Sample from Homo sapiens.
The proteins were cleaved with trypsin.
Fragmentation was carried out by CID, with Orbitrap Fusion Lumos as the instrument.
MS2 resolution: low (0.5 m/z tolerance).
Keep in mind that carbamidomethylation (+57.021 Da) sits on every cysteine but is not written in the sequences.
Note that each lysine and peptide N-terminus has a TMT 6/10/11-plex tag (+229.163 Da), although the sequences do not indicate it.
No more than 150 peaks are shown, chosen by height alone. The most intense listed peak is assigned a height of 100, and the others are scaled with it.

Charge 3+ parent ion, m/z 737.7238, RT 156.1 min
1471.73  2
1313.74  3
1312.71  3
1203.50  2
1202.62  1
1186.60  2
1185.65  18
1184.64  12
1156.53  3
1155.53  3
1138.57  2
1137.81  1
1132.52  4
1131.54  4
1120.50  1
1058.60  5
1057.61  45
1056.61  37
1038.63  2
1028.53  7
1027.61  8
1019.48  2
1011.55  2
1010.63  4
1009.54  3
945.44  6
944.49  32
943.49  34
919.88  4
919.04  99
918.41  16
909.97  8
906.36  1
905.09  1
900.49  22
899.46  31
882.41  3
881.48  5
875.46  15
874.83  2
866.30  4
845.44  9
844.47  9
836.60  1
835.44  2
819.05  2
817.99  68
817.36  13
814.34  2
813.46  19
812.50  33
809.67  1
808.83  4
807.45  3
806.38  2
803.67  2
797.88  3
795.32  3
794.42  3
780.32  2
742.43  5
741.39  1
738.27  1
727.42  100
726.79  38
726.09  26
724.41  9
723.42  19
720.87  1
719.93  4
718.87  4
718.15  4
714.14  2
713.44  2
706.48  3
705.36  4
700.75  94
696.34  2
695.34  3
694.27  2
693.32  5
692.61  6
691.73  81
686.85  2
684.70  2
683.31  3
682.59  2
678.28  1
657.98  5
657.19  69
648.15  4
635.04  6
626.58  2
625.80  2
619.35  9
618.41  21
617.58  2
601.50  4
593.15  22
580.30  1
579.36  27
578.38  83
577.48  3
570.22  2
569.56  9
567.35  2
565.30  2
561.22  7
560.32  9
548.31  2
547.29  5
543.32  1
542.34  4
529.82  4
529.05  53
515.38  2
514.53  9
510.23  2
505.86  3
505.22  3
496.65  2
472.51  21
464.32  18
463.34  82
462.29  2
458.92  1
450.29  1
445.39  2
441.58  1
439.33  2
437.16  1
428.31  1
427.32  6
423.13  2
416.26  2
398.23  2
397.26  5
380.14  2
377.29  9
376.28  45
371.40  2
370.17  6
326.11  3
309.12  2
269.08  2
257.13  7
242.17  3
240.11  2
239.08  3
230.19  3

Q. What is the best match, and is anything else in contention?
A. WMAPEVIQQSAYDSK
Match confidence: 0.99
Competing matches: -

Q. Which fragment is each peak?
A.
700.75,b10²⁺
578.38,y3
463.34,y2
657.19,b9²⁺
529.05,b7²⁺
376.28,y1
1056.61,b7
943.49,b6
812.50,y5
899.46,y6
579.36,y3 13C
900.49,y6 13C
593.15,b8²⁺
618.41,b3
472.51,b6²⁺
813.46,y5 13C
723.42,y4-H2O
464.32,y2 13C
918.41,b14²⁺
817.36,b12²⁺
1184.64,b8
377.29,y1 13C
560.32,y3-H2O
844.47,b5
569.56,y8-H2O²⁺
619.35,b3 13C
514.53,y7²⁺
1027.61,y7
635.04,y9²⁺
547.29,b2
881.48,y6-H2O
1312.71,b9
1155.53,y8
882.41,y6-H2O 13C
794.42,y5-H2O
1156.53,y8 13C
1009.54,y7-H2O
548.31,b2 13C

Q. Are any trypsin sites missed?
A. Zero missed sites.

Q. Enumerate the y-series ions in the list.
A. y1, y2, y3, y5, y6, y7, y8 and y9.

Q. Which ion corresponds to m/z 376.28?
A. The peak at m/z 376.28 comes from y1, that is, the last residue (K), charge 1+.